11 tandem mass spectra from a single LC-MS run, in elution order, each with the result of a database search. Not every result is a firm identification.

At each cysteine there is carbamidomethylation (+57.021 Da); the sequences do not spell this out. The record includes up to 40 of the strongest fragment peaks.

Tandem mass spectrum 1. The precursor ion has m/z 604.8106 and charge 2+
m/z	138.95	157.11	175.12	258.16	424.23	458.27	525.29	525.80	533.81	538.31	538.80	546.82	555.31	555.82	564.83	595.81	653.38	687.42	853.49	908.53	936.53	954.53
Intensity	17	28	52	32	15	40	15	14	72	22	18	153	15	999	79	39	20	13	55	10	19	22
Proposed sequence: RTPS[Phospho]TKPSVR
Posterior probability: 95%
Explained intensity: 76%
Protein: Protein MTSS 1 (MTSS1, O43312)
Stretches of unproven order: R1-T2, P3-S4, T5-K6, P7-V9
Assignments: 175.12 [y1]; 458.27 [y4]; 687.42 [y6]; 258.16 [b2]; 157.11 [y1-H2O]; 853.49 [y8-H3PO4]; 954.53 [y9-H3PO4]; 424.23 [b4-H3PO4]; 653.38 [b6-H3PO4]; 936.53 [b9-H3PO4]; 555.82 [p-H3PO4 2+]; 595.81 [p-H2O 2+]

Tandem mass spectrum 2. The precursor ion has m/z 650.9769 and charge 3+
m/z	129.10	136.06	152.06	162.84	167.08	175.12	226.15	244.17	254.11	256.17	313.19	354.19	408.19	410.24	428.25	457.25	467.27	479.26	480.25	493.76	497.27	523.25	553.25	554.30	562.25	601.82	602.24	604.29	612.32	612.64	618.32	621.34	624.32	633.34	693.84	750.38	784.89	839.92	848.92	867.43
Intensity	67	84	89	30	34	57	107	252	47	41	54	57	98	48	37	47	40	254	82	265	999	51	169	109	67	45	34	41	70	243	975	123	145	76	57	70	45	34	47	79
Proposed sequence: RQS[Phospho]LTSPDSQSARPANR
Posterior probability: 90%
Explained intensity: 34%
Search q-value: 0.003
Protein: Probable E3 ubiquitin-protein ligase HERC1 (HERC1, Q15751)
Stretches of unproven order: R1-S3, T5-D8, S9-R13, P14-N16
Assignments: 175.12 [y1]; 457.25 [y4]; 493.76 [y9 2+]; 693.84 [y13 2+]; 750.38 [y14 2+]; 784.89 [y15-H3PO4 2+]; 848.92 [y16-H3PO4 2+]; 354.19 [b3-H3PO4]; 467.27 [b4-H3PO4]; 867.43 [b8-H3PO4]; 839.92 [b16-H3PO4 2+]; 618.32 [p-H3PO4 3+]

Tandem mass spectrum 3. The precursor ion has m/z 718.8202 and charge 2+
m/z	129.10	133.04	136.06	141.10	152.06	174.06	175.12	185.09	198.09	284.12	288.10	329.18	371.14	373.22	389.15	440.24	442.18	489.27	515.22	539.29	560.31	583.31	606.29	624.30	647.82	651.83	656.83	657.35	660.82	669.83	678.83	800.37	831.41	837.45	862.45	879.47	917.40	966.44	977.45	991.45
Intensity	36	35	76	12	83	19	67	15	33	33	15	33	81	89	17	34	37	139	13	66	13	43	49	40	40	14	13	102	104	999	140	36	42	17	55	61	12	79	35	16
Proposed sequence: [Acetyl]-MNTAPSRPS[Phospho]PTR
Posterior probability: 99%
Explained intensity: 60%
Protein: Nuclear receptor coactivator 5 (NCOA5, Q9HCD5)
Stretches of unproven order: P5-R7, P8-S9, P10-T11
Assignments: 175.12 [y1]; 373.22 [y3]; 977.45 [y8]; 174.06 [b1]; 288.10 [b2]; 389.15 [b3]; 800.37 [b7]; 539.29 [y5-H3PO4]; 879.47 [y8-H3PO4]; 440.24 [y8-H3PO4 2+]; 583.31 [y11-H3PO4 2+]; 371.14 [b3-H2O]; 442.18 [b4-H2O]; 966.44 [b9-H3PO4]; 669.83 [p-H3PO4 2+]; 185.09 [internal-PS]

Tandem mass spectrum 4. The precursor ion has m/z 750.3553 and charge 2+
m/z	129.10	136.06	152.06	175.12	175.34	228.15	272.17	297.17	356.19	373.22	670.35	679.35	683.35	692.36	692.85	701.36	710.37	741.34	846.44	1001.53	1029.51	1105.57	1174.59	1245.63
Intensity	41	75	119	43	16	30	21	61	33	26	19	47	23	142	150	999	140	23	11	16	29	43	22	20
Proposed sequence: RAS[Phospho]GTTAGTMLPTR
Posterior probability: 85%
Explained intensity: 62%
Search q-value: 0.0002
Protein: Isoform 2 of Diacylglycerol kinase zeta (DGKZ, Q13574-1)
Stretches of unproven order: R1-A2, G4-T6, A7-L11, P12-T13
Assignments: 175.12 [y1]; 373.22 [y3]; 846.44 [y8]; 1105.57 [y11]; 228.15 [b2]; 356.19 [y3-NH3]; 1174.59 [y12-H3PO4]; 1245.63 [y13-H3PO4]; 297.17 [b3-H3PO4]; 1029.51 [b11-H3PO4]; 701.36 [p-H3PO4 2+]; 741.34 [p-H2O 2+]

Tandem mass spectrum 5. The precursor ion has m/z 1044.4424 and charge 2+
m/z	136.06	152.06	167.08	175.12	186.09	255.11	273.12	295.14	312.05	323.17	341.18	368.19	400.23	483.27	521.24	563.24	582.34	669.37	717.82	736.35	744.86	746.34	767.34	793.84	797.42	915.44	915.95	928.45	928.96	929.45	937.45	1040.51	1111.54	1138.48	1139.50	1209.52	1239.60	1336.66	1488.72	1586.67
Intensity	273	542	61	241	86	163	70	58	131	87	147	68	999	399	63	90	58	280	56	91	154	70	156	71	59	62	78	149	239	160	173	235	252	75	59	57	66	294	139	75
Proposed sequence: QGSITS[Phospho]PQANEQSVT[Phospho]PQR
Posterior probability: 80%
Next best: QGSIT[Phospho]SPQANEQSVT[Phospho]PQR, probability 15%
Too few site-determining ions to place the modification firmly.
Protein: Serine/arginine repetitive matrix protein 2 (SRRM2, Q9UQ35)
Assignments (best match): 175.12 [y1]; 400.23 [y3]; 767.34 [y6]; 1138.48 [y9]; 1209.52 [y10]; 717.82 [y12 2+]; 186.09 [b2]; 273.12 [b3]; 483.27 [y4-H3PO4]; 582.34 [y5-H3PO4]; 669.37 [y6-H3PO4]; 797.42 [y7-H3PO4]; 1040.51 [y9-H3PO4]; 1111.54 [y10-H3PO4]; 1239.60 [y11-H3PO4]; 1336.66 [y12-H3PO4]; 255.11 [b3-H2O]; 368.19 [b4-H2O]

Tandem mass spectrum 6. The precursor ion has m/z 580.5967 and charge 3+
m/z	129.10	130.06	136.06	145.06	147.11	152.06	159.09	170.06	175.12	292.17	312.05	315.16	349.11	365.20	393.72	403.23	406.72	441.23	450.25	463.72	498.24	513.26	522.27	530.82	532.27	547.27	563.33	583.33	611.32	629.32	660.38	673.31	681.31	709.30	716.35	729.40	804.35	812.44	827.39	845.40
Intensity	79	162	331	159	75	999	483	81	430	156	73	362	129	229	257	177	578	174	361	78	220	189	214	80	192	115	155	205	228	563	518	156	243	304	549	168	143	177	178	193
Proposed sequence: TRNS[Phospho]GIWESPELDR
Posterior probability: 65%
Next best: T[Phospho]RNSGIWESPELDR, probability 30%
Too few site-determining ions to place the modification firmly.
Protein: Rho guanine nucleotide exchange factor 11 (ARHGEF11, O15085)
Assignments (best match): 175.12 [y1]; 403.23 [y3]; 532.27 [y4]; 629.32 [y5]; 315.16 [y5 2+]; 716.35 [y6]; 845.40 [y7]; 709.30 [b6]; 827.39 [y7-H2O]; 498.24 [b5-H3PO4]; 611.32 [b6-H3PO4]; 463.72 [b8-H3PO4 2+]; 681.31 [a6]; 159.09 [immonium W]

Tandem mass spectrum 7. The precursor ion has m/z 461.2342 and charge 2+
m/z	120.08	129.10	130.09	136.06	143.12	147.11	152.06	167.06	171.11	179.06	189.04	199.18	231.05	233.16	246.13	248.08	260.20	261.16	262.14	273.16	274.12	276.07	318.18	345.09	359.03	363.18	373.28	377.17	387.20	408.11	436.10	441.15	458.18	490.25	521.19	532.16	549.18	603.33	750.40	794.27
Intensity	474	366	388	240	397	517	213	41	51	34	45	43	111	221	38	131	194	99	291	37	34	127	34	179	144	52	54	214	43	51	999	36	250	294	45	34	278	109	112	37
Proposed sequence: MVT[Phospho]HILK
Posterior probability: 20%
Next best: MHS[Phospho]LLIK, probability 5%
The fragments do not clearly separate these candidates.
Assignments (best match): 147.11 [y1]; 260.20 [y2]; 373.28 [y3]; 549.18 [b4]; 129.10 [y1-H2O]; 130.09 [y1-NH3]; 387.20 [y6-NH3 2+]
Probable second peptide in the scan: GLFIIDDK (2+, m/z 460.76): 171.11 [b2]; 262.14 [y2]; 318.18 [b3]; 377.17 [y3]; 490.25 [y4]; 603.33 [y5]

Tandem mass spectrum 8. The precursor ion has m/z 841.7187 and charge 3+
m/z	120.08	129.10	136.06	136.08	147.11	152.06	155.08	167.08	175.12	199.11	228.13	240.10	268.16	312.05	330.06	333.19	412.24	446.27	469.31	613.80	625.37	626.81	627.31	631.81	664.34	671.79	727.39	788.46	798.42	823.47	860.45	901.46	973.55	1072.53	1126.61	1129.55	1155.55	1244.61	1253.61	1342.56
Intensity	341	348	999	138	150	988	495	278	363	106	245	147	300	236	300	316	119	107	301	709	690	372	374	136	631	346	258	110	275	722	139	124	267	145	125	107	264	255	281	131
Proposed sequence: ATLVESSTSGFTPGGGGSS[Phospho]VSMIASR
Posterior probability: 35%
Next best: ATLVESSTSGFTPGGGGS[Phospho]SVSMIASR, probability 25%
Too few site-determining ions to place the modification firmly.
Assignments (best match): 175.12 [y1]; 333.19 [y3]; 446.27 [y4]; 664.34 [y6]; 671.79 [y14 2+]; 1244.61 [y14-H3PO4]; 155.08 [b2-H2O]; 268.16 [b3-H2O]; 120.08 [immonium F]

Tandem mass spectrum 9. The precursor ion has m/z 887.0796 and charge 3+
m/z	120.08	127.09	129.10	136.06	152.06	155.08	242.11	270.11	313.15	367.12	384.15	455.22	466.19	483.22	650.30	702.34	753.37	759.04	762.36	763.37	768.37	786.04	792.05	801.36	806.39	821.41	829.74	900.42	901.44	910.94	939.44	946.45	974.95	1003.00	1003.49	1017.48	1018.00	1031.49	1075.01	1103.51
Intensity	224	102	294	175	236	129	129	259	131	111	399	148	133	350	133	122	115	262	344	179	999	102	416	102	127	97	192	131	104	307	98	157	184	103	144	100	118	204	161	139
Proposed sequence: no reliable match

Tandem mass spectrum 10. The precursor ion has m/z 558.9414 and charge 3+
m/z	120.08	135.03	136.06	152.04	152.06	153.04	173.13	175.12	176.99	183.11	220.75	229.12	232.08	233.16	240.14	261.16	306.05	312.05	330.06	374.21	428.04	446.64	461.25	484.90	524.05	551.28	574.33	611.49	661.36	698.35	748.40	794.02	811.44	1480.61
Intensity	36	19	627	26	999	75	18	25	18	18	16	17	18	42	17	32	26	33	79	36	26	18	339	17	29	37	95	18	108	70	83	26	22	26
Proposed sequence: LFSS[Phospho]LGELSSISAQR
Posterior probability: 55%
Next best: LFS[Phospho]SLGELSSISAQR, probability 40%
Too few site-determining ions to place the modification firmly.
Protein: SH3 and multiple ankyrin repeat domains protein 3 (SHANK3, Q9BYB0)
Assignments (best match): 175.12 [y1]; 374.21 [y3]; 461.25 [y4]; 574.33 [y5]; 661.36 [y6]; 748.40 [y7]; 261.16 [b2]; 233.16 [a2]; 120.08 [immonium F]

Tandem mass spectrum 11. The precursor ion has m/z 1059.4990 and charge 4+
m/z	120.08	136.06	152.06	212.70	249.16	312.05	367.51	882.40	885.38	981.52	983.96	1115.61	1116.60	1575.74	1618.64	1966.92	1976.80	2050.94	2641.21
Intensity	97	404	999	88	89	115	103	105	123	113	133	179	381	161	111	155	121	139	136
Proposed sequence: unidentified

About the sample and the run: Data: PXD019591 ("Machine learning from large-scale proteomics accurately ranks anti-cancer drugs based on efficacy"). The specimen is from Homo sapiens. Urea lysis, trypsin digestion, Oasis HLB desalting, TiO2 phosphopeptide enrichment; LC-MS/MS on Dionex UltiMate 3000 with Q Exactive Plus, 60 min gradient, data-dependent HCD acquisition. The sample: material: cancer cell line. enzyme=trypsin. Instrument = Q Exactive Plus; fragmentation = HCD.